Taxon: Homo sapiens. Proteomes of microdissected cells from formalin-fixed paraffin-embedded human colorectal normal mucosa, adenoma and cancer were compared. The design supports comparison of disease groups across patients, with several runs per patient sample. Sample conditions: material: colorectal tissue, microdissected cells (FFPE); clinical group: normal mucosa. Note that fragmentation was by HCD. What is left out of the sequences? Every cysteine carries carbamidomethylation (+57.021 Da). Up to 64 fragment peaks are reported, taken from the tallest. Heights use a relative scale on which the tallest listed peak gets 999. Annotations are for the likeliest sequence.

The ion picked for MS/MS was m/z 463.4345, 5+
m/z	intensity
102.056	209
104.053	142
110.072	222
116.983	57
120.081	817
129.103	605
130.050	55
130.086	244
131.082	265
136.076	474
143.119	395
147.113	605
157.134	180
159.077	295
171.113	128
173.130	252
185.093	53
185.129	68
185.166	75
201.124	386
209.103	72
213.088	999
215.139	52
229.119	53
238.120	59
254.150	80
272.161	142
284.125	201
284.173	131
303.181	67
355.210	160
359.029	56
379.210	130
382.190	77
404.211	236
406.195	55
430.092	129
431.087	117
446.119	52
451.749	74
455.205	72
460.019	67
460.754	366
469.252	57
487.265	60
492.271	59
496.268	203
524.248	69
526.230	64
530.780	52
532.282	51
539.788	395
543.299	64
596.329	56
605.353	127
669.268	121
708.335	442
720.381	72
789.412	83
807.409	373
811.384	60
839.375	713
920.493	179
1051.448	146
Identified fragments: 147.113 is y1 +K | 284.173 is y2 +H | 355.210 is y3 +A | 492.271 is y4 +H | 605.353 is y5 +L | 303.181 is y5++ | 720.381 is y6 +D | 807.409 is y7 +S | 404.211 is y7++ | 920.493 is y8 +L | 460.754 is y8++ | 496.268 is y9++ +A | 539.788 is y10++ +S | 596.329 is y11++ +L | 171.113 is b2 +AV | 379.210 is b4 +AH | 708.335 is b7 +VDD | 839.375 is b8 +M | 1051.448 is b10 +PN(+0.98) | 526.230 is b10++ | 129.103 is y1-H2O | 130.086 is y1-NH3 | 789.412 is y7-H2O | 451.749 is y8-H2O++ | 487.265 is y9-H2O++ | 530.780 is y10-H2O++ | 143.119 is a2 | 811.384 is a8 | 131.082 is internal SA-CO | 157.134 is internal AL-CO | 159.077 is internal SA | 173.130 is internal LS-CO | 185.093 is internal PN(+0.98)-CO | 185.129 is internal AL | 201.124 is internal LS | 209.103 is internal AH | 213.088 is internal PN(+0.98) | 229.119 is internal DL | 254.150 is internal ALS-H2O | 272.161 is internal ALS | 284.125 is internal PN(+0.98)A | 104.053 is immonium M | 110.072 is immonium H
Proposed sequence: AVAHVDDMPN(+0.98)ALSALSDLHAHK [0.98]
PTMs: deamidation on N10
Molecular formula: C99H157N29O33S
Theoretical neutral mass: 2312.1219 Da
Matched intensity: 78%
Cleavages seen: 16 of 21
Protein: Hemoglobin subunit alpha (HBA1, P69905)
Observed mass: 2312.136 Da
Stretches of unproven order: A1-V2, A3-H4, V5-D7, P9-N10